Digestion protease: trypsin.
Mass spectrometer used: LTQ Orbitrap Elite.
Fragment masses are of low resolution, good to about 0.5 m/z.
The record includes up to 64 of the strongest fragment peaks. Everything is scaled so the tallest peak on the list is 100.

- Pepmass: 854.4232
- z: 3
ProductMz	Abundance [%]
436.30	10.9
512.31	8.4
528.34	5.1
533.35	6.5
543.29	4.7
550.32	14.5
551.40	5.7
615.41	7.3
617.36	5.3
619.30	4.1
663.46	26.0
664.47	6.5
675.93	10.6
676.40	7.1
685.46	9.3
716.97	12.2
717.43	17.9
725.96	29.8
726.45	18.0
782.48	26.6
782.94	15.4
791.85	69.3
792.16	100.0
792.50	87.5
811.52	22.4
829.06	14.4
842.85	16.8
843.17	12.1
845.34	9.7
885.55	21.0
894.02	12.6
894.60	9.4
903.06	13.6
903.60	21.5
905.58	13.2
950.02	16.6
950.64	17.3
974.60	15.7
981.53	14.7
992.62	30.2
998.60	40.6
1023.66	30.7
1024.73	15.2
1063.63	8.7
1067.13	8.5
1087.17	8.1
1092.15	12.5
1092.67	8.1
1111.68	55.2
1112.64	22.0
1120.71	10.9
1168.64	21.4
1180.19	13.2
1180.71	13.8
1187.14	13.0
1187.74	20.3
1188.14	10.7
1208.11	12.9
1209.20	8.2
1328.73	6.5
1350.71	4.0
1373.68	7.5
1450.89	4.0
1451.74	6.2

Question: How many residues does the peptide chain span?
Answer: 23 amino acid residues.

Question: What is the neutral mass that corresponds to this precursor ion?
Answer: 2560.248 Da = 3 × (m/z − 1.00728).

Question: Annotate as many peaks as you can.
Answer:
| m/z | ion |
|---|---|
| 436.30 | y4 |
| 550.32 | y5 +N |
| 663.46 | y6 +L |
| 792.50 | y7 +E |
| 905.58 | y8 +L |
| 992.62 | y9 +S |
| 1120.71 | y10 +Q |
| 617.36 | y11 2+ +L |
| 1450.89 | y13 +GC[+57.0215] |
| 725.96 | y13 2+ |
| 782.48 | y14 2+ +I |
| 903.06 | y16 2+ +QI |
| 1067.13 | y19 2+ +NDV |
| 543.29 | b5 |
| 998.60 | b9 |
| 1111.68 | b10 +I |
| 1168.64 | b11 +G |
| 1328.73 | b12 +C[+57.0215] |
| 829.06 | b15 2+ +LQS |
| 950.02 | b17 2+ +LE |
| 1063.63 | b19 2+ +LN |
| 1092.15 | b20 2+ +G |
| 1208.11 | b22 2+ +MT |
| 533.35 | y5-NH3 |
| 974.60 | y9-H2O |
| 716.97 | y13-H2O 2+ |
| 894.02 | y16-H2O 2+ |
| 1180.19 | y21-H2O 2+ |
| 981.53 | b9-NH3 |
| 885.55 | b8 or b16 2+ |
| 551.40 | y5 isotope |
| 664.47 | y6 isotope |
| 1112.64 | b10 isotope |

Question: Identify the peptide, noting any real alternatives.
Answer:
1) LAEDNDVQIIGC[+57.0215]LQSLELNGMTK (99%)

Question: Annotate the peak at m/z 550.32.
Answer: m/z 550.32 is labelled y5, which refers to the last 5 residues (NGMTK), charge 1+.